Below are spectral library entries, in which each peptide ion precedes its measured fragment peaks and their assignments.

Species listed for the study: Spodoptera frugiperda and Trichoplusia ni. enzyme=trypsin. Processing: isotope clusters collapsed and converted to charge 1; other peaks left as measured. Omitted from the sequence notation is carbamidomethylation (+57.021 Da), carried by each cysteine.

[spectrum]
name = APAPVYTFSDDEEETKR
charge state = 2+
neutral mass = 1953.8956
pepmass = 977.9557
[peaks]
1. 120.081: 0.02 (imm F)
2. 128.826: 0.01
3. 141.103: 0.13 (a2)
4. 151.666: 0.02
5. 169.097: 0.26 (b2)
6. 169.134: 0.18 (internal-PV-CO)
7. 175.119: 0.10 (y1)
8. 183.448: 0.02
9. 197.129: 0.19 (internal-PV)
10. 219.113: 0.02
11. 222.124: 0.03 (b3-H2O)
12. 229.119: 0.02
13. 234.144: 0.04
14. 240.134: 0.07 (b3)
15. 261.160: 0.02
16. 265.118: 0.03 (internal-YT)
17. 266.152: 0.04 (internal-PAP)
18. 282.145: 0.03
19. 290.151: 0.07
20. 300.156: 0.11
21. 303.168: 0.02
22. 325.189: 0.02
23. 331.162: 0.09
24. 337.188: 0.03 (b4)
25. 343.200: 0.04
26. 348.189: 0.43
27. 353.181: 0.14
28. 360.194: 0.11 (internal-PVY)
29. 365.219: 0.03 (internal-PAPV)
30. 371.193: 0.22
31. 375.201: 0.02
32. 403.237: 0.08
33. 408.262: 0.04 (a5)
34. 419.194: 0.09
35. 431.231: 0.02 (internal-APVY)
36. 436.255: 0.07 (b5)
37. 443.237: 0.03
38. 444.245: 0.08
39. 461.276: 0.44
40. 462.240: 0.02
41. 472.255: 0.03
42. 473.241: 0.04
43. 490.269: 0.09
44. 500.246: 0.13
45. 518.261: 0.27
46. 532.278: 0.09
47. 591.315: 0.08
48. 603.352: 0.07
49. 608.342: 0.36
50. 631.346: 0.15
51. 662.352: 0.06 (y5)
52. 679.380: 0.24
53. 700.366: 0.04 (b7)
54. 733.390: 0.03
55. 745.388: 0.04
56. 750.416: 0.25
57. 760.829: 0.12
58. 791.395: 0.17 (y6)
59. 832.415: 0.04
60. 849.503: 0.03
61. 849.888: 0.04 (y14-NH3²⁺)
62. 906.422: 0.18 (y7)
63. 942.950: 0.03
64. 943.491: 0.04
65. 960.516: 0.54
66. 961.496: 0.21
67. 1021.447: 0.09 (y8)
68. 1108.478: 0.52 (y9)
69. 1255.547: 0.50 (y10)
70. 1356.593: 0.88 (y11)
71. 1519.656: 1.00 (y12)
72. 1618.720: 0.08 (y13)
73. 1619.739: 0.12
74. 1715.770: 0.58 (y14)
75. 1716.750: 0.19
76. 1717.783: 0.07
77. 1786.821: 0.12 (y15)
78. 1787.797: 0.19
Confidence: almost certain, 99%

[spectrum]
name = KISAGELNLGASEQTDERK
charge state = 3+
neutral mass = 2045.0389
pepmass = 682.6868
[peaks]
1. 123.951: 0.05
2. 129.102: 0.92 (y1-H2O)
3. 175.119: 0.11
4. 186.124: 0.16
5. 197.166: 0.10
6. 214.118: 0.11
7. 228.135: 0.10 (internal-LN)
8. 239.115: 0.11
9. 251.026: 0.08
10. 280.914: 0.08
11. 380.191: 0.13 (y6-NH3²⁺)
12. 432.256: 0.29 (y3)
13. 470.706: 0.08
14. 586.323: 0.15 (b6)
15. 648.322: 0.30 (y5)
16. 665.293: 0.09
17. 699.402: 0.10 (b7)
18. 776.390: 0.25 (y6)
19. 781.366: 0.08
20. 796.405: 0.08 (b8-NH3)
21. 813.446: 0.62 (b8)
22. 902.941: 0.75 (y17²⁺)
23. 903.431: 0.48
24. 905.435: 0.12 (y7)
25. 959.496: 0.10 (y18²⁺)
26. 974.430: 0.11
27. 983.546: 0.12 (b10)
28. 992.474: 0.58 (y8)
29. 993.458: 0.44
30. 1063.507: 0.17 (y9)
31. 1081.240: 0.09
32. 1104.546: 0.12
33. 1120.534: 1.00 (y10)
34. 1121.516: 0.70
35. 1347.662: 0.13 (y12)
36. 1717.837: 0.21 (y16)
37. 1989.529: 0.13
38. 2046.049: 0.56 (parent)
Confidence: almost certain, 99%